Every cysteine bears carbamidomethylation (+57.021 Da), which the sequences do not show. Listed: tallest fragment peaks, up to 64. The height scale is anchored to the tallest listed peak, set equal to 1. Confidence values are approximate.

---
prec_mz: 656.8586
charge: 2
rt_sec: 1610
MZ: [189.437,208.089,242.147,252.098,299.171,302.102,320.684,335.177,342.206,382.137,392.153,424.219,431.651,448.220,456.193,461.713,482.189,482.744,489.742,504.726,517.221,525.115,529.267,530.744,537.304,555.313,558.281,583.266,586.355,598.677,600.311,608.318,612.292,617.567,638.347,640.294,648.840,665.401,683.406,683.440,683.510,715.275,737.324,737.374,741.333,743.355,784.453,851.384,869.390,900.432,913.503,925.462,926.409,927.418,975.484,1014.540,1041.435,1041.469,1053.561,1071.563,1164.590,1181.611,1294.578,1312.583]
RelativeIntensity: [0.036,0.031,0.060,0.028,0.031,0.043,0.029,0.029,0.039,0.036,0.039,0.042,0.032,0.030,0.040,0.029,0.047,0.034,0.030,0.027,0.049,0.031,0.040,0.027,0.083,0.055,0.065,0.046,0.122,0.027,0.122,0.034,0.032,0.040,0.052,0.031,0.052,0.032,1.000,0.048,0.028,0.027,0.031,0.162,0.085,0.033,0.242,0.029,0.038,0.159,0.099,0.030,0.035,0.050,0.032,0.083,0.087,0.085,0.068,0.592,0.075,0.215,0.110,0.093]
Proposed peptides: {"IQGTETPPGTAIK": "very strong"}
PTMs: none; Elemental formula: C57H97N15O20; Intensity explained: 56%; Residues whose order the peaks leave open: P8-K13
Annotation: y(6) = 586.355 | y(7) +P = 683.406 | y(7)++ = 342.206 | y(8) +T = 784.453 | y(9) +E = 913.503 | y(10) +T = 1014.540 | y(11) +G = 1071.563 | y(12)++ +Q = 600.311 | b(2) +IQ = 242.147 | b(3) +G = 299.171 | b(5) +TE = 529.267 | y(7)-H2O = 665.401 | y(11)-H2O = 1053.561 | y(12)-H2O = 1181.611 | b(6)-H2O = 612.292 | internal-PPGTA = 424.219 | internal-PPGTAI = 537.304

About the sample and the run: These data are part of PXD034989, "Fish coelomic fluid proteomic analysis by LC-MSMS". Enzymatic digestion was performed using trypsin. Acquisition was done on timsTOF Pro.